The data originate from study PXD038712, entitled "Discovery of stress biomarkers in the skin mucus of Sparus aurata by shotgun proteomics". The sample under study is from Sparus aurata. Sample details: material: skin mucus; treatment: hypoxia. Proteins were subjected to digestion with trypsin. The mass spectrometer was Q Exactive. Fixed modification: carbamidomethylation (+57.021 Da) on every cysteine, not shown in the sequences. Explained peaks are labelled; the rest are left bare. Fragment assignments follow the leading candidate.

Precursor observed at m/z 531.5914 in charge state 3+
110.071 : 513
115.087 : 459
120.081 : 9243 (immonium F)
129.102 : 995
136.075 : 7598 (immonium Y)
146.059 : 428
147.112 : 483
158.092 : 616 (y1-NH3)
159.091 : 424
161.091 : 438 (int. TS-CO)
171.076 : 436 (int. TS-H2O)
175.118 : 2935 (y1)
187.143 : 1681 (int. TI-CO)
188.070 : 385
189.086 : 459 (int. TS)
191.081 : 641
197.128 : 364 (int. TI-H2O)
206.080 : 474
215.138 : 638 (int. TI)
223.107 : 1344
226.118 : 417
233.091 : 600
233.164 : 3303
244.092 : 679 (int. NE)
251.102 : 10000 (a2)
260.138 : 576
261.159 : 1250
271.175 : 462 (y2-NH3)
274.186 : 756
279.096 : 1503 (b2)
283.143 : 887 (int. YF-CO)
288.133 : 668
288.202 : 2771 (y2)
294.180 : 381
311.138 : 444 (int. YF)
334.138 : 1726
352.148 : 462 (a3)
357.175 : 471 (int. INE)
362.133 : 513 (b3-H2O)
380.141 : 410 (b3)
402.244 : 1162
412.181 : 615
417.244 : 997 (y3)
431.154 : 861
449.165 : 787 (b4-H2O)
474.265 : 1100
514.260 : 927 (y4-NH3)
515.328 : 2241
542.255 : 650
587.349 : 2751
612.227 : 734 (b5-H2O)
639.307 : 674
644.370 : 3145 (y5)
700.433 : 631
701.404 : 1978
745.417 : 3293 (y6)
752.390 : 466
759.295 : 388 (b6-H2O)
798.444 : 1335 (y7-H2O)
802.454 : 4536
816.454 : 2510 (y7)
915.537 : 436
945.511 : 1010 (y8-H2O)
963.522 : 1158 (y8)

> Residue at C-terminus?
R, that is, arginine.

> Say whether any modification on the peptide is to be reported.
The answer is no.

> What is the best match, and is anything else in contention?
1. DYTSYFATINELR 99%
Likely co-fragmented peptide: FLTWLLNR, charge 2, m/z 531.81; its peaks: b2 261.159, y3 402.244, y4 515.328, y5 701.404, y6 802.454, y7 915.537